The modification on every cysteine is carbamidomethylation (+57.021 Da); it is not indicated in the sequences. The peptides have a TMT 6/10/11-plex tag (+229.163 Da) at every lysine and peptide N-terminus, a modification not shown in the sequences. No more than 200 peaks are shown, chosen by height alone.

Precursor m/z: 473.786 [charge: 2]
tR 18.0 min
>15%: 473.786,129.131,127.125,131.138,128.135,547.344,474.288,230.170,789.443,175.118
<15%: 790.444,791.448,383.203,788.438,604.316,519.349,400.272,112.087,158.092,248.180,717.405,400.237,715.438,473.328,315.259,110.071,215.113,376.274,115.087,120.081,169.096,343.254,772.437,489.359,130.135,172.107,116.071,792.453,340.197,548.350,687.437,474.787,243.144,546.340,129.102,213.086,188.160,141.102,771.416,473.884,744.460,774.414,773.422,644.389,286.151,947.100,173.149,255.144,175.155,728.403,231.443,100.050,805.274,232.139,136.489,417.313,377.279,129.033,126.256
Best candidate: LGFPAGR
Est. probability: 99%
Modifications: only the fixed ones; Monoisotopic mass: 945.5599 Da; Explained intensity: 77%; Bond coverage: 6 of 6; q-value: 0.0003; Protein match: Hydantoinase/oxoprolinase family protein (D0Y83_08535, A0A5P6NBB1); Species: Qipengyuania flava; Measured neutral mass: 945.557 Da; Stretches of unproven order: none
Assigned peaks:
| m/z | ion |
|---|---|
| 112.087 | imm R-NH3 |
| 120.081 | imm F |
| 127.125 | reporter |
| 128.135 | reporter |
| 129.131 | reporter |
| 130.135 | reporter |
| 131.138 | reporter |
| 141.102 | internal PA-CO |
| 158.092 | y1-NH3 |
| 169.096 | internal PA |
| 175.118 | y1 |
| 215.113 | y2-NH3 |
| 230.170 | intact tag |
| 232.139 | y2 |
| 286.151 | y3-NH3 |
| 315.259 | a1 |
| 343.254 | b1 |
| 383.203 | y4-NH3 |
| 400.237 | y4 |
| 400.272 | b2 |
| 473.786 | prec(2+) |
| 474.288 | prec(2+) 13C |
| 474.787 | prec(2+) 13C2 |
| 519.349 | a3 |
| 547.344 | b3 |
| 548.350 | b3 13C |
| 604.316 | y6 |
| 644.389 | b4 |
| 687.437 | a5 |
| 715.438 | b5 |

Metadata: Organism(s): Qipengyuania flava. Sample conditions: strain: 21-3; genome: CP032228; material: cells; genotype: wild type; medium: 2216E marine broth in artificial seawater. For digestion, trypsin was used. Spectra were recorded on Q Exactive Plus using HCD fragmentation.